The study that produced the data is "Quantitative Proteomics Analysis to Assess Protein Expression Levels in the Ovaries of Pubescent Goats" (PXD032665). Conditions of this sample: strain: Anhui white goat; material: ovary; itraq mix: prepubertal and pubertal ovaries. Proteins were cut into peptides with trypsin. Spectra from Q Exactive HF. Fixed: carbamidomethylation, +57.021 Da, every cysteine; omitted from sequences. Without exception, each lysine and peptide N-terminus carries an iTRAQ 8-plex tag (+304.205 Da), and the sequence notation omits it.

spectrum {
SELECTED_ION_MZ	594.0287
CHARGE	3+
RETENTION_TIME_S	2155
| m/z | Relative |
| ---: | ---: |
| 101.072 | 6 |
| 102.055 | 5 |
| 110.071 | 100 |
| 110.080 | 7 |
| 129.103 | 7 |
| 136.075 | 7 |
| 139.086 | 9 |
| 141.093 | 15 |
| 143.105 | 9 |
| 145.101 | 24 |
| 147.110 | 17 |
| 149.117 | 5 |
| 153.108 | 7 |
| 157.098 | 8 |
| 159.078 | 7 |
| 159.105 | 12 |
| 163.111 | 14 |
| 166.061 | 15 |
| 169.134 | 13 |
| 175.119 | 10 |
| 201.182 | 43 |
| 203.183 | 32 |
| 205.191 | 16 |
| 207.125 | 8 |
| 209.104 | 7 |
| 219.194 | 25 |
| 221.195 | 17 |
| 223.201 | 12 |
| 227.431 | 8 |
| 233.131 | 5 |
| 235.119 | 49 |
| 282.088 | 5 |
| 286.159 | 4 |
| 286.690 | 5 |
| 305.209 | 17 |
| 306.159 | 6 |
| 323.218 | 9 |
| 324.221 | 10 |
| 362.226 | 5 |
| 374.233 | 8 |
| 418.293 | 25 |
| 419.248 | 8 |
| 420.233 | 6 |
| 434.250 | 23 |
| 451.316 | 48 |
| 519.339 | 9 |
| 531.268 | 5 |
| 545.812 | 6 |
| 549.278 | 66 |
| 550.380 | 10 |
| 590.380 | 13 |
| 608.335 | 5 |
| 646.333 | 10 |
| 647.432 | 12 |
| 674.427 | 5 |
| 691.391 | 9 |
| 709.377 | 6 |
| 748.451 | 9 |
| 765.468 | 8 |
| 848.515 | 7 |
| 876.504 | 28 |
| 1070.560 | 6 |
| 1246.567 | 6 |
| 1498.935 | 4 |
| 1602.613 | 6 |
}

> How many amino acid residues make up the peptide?
It contains 12 residues.

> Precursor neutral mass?
That works out to 1779.064 Da: (m/z − 1.00728) × 3.

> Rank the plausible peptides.
  LTATGQVASPVK (0.99)

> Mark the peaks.
451.316 = y1; 550.380 = y2; 647.432 = y3; 324.221 = y3++; 418.293 = b1; 519.339 = b2; 590.380 = b3; 748.451 = b5; 876.504 = b6; 101.072 = immonium Q; 305.209 = cleaved tag